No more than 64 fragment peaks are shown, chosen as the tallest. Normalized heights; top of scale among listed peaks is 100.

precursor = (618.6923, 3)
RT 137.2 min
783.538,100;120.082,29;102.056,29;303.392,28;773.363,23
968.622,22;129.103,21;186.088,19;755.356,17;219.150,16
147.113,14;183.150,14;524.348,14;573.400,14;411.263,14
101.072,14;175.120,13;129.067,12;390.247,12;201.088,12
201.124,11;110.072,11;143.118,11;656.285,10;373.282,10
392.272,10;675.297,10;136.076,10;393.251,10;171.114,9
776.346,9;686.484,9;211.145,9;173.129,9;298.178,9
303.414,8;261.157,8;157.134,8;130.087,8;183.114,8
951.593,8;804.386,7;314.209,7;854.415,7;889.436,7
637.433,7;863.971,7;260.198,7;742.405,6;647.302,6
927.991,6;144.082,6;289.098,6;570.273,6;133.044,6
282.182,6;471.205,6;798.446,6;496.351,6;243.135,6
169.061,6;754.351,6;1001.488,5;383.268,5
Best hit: VTVC[Carbamidomethyl]GAAGGIGQPLSLLLK
Confidence in the match: confident
Elemental formula: C82H144N22O24S | Error: +5.7 ppm | Bond coverage: 9 of 18 | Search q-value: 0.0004 | Species: Drosophila melanogaster | Neutral mass: 1853.055 Da
Annotation: y7 at 783.538, b9 at 773.363, y9 at 968.622, y1-H2O at 129.103, internal-AGG at 186.088, b9-H2O at 755.356, y1 at 147.113, internal-PLSLL at 524.348, y5 at 573.400, internal-PLSL at 411.263, imm. Q at 101.072, b2 at 201.124, y3 at 373.282, y7 2+ at 392.272, y6 at 686.484, a2 at 173.129, internal-PLS at 298.178, y1-NH3 at 130.087, b2-H2O at 183.114, y9-NH3 at 951.593, internal-LSL at 314.209, internal-PLSLLL at 637.433, y2 at 260.198, internal-C[Carbamidomethyl]GA at 289.098, b6-H2O at 570.273, imm. C(cam) at 133.044, b3-H2O at 282.182, y7-H2O 2+ at 383.268

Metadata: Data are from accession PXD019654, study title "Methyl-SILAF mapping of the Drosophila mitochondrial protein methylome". Species: Drosophila melanogaster. Enzymatic digestion was performed using trypsin. The peptide ions were fragmented by HCD.